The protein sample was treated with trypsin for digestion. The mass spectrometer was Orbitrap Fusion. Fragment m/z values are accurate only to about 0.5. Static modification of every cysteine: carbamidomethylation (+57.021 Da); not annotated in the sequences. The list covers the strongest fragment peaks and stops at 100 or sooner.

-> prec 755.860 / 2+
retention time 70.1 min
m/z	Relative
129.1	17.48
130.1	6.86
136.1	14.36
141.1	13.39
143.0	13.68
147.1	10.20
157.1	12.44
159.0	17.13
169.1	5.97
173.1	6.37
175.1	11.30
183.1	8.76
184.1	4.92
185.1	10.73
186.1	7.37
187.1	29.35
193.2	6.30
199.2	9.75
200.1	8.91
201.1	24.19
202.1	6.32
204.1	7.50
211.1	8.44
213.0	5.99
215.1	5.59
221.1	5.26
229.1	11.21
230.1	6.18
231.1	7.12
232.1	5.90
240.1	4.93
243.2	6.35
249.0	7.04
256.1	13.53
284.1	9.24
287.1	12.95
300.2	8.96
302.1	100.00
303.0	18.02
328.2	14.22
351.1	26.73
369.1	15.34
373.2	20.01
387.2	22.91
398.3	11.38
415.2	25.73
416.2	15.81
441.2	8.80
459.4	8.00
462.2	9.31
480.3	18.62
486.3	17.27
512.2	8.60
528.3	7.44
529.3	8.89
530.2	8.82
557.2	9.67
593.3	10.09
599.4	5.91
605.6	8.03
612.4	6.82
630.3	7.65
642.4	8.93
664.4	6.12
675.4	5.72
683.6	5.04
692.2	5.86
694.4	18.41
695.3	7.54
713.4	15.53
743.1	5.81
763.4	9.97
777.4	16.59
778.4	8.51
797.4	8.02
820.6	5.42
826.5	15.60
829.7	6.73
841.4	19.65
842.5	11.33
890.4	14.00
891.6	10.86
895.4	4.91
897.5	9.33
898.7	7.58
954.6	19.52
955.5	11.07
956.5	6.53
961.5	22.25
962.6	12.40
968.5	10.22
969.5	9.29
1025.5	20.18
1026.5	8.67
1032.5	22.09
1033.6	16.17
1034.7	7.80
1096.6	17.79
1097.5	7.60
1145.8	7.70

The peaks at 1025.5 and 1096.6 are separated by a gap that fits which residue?
The peaks are 71.1 apart, matching alanine (A) with residue mass 71.0.

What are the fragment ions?
y1+ +K = 147.1 | y2+ +G = 204.1 | y3+ +M[Oxidation] = 351.1 | y4+ +E = 480.3 | y5+ +L = 593.3 | y6+ +T = 694.4 | y7+ +M[Oxidation] = 841.4 | y8+ +L = 954.6 | y9+ +A = 1025.5 | y10+ +A = 1096.6 | b2+ +AD = 187.1 | b3+ +D = 302.1 | b4+ +I = 415.2 | b5+ +A = 486.3 | b6+ +A = 557.2 | y1-H2O+ = 129.1 | y4-H2O+ = 462.2 | b2-H2O+ = 169.1 | b3-H2O+ = 284.1 | a2+ = 159.0 | a4+ = 387.2 | a6+ = 529.3 | a7+ = 642.4 | a9+ = 890.4 | y6+ 13C = 695.3 | y7+ 13C = 842.5 | y8+ 13C = 955.5 | y9+ 13C = 1026.5 | y10+ 13C = 1097.5

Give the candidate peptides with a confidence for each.
ADDIAALM[Oxidation]TLEM[Oxidation]GK
How sure: near certain
Lower-ranked matches: none